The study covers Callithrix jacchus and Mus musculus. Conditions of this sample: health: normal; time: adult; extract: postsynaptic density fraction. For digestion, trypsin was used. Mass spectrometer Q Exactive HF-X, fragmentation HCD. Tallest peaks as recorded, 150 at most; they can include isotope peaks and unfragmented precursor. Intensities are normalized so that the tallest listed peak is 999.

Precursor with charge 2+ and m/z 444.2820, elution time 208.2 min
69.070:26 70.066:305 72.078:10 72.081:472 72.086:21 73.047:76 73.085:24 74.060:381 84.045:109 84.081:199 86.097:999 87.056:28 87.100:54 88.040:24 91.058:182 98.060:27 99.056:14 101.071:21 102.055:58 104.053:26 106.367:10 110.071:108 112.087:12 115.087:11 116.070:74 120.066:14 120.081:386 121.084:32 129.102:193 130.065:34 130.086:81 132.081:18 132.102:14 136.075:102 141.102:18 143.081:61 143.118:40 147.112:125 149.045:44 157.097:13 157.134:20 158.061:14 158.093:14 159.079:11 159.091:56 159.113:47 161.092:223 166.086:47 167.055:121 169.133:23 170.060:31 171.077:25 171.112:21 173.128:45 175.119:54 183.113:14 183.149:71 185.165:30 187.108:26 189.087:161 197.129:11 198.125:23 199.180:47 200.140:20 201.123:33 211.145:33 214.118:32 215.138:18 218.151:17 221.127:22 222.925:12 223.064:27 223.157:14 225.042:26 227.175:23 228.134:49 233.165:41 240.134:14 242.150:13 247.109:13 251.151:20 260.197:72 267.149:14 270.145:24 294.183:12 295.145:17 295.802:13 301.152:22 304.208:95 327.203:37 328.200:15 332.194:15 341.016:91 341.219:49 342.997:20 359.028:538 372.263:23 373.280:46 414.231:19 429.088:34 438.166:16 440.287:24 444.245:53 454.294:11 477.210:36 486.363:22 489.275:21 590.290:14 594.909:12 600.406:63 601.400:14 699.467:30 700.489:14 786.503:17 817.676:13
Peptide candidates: {"TSVNILLK": "95%"}
Calculated monoisotopic mass: 886.5488 Da; Share of listed intensity explained: 45%; Order taken from the database: none
Peak labels: 147.11 is y1, 260.20 is y2, 373.28 is y3, 486.36 is y4, 600.41 is y5, 699.47 is y6, 786.50 is y7, 189.09 is b2, 129.10 is y1-H2O, 130.09 is y1-NH3, 171.08 is b2-H2O, 270.15 is b3-H2O, 74.06 is a1, 161.09 is a2, 301.15 is internal SVN, 327.20 is internal VNI, 341.22 is internal NIL, 414.23 is internal SVNI, 440.29 is internal VNIL, 72.08 is V immonium, 84.08 is K-NH3 immonium, 86.10 is L/I immonium, 87.06 is N immonium, 73.09 is V immonium M+1, 87.10 is L/I immonium M+1